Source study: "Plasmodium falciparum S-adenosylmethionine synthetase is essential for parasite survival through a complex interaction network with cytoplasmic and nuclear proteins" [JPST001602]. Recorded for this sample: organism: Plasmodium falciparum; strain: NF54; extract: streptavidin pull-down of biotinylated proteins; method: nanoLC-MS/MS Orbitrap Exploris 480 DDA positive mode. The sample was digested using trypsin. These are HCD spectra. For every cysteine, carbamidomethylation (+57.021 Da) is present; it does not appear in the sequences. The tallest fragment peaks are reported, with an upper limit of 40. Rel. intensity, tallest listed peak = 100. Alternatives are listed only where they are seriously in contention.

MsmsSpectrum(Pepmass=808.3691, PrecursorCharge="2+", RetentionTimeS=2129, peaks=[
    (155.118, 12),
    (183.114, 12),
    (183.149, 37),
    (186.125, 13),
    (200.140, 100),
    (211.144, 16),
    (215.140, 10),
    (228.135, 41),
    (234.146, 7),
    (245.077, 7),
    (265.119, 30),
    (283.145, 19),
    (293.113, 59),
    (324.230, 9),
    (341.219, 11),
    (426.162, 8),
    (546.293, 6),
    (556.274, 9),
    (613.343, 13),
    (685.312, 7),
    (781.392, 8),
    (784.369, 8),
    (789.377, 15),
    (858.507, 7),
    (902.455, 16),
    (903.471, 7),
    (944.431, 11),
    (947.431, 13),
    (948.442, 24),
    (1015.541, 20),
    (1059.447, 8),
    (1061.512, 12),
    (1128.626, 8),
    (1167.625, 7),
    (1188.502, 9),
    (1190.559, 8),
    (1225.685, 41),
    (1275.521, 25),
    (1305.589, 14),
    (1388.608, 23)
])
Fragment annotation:
| m/z | ion |
|---|---|
| 556.274 | y4 |
| 1059.447 | y8 |
| 1188.502 | y9 |
| 1275.521 | y10 |
| 1388.608 | y11 |
| 228.135 | b2 |
| 341.219 | b3 |
| 200.140 | a2 |
Best candidate: NILSEDMQEDFFK
Posterior probability: 0.99
Mods: none
Molecular formula: C71H106N16O25S
Mass error: +0.0 ppm
Explained intensity: 32%
Bond coverage: 5 of 12
Precursor neutral mass: 1614.724 Da